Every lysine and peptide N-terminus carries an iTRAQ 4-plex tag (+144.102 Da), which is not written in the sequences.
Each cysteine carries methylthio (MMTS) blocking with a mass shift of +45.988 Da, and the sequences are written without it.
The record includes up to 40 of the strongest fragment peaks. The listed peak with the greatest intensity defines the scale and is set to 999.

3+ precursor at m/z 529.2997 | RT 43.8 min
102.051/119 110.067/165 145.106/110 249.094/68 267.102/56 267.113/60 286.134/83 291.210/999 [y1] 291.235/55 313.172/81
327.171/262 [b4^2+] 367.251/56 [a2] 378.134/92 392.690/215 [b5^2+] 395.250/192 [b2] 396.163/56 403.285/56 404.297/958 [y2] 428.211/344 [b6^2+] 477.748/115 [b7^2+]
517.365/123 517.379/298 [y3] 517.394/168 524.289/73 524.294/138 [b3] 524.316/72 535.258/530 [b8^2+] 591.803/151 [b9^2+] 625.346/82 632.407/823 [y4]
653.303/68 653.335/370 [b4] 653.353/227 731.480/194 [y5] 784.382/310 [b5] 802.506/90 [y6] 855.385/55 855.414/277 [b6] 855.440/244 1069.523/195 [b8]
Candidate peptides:
1. IHEEMAVDLIK | high
Mods: only the fixed ones
Elemental formula: C65[13C]6H120N16[15N]2O20S
Calculated mass: 1584.8789 Da
Precursor mass error: -1.0 ppm
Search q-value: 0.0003
From protein: 24-methylenesterol C-methyltransferase 3 (SMT3, Q94JS4)
Residues the ladder does not order: I1-H2

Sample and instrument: The sample comes from Arabidopsis thaliana. Experimental condition: material: root; fraction: SCX fraction 48. The sample was digested using trypsin. Note that the instrument was TripleTOF 5600.